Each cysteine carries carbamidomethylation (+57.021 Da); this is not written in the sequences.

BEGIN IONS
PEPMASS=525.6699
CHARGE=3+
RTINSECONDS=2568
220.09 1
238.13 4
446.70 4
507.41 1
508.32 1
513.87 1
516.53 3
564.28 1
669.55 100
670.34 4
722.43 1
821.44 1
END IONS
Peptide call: TK[+8.0142]PIVAIVGR[+10.0083]PNVGK[+8.0142] - 0.60; alternatively something unlisted - 0.40
Annotation: 669.55 [y(13)^2]; 446.70 [y(13)^3]; 238.13 [b(2)]

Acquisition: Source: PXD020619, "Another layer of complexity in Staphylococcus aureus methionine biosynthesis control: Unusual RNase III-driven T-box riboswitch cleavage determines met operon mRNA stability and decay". The sample material stems from Staphylococcus aureus subsp. aureus str. Newman. Protease used: trypsin. Ion dissociation was performed by CID. MS2 resolution: low (0.5 m/z tolerance).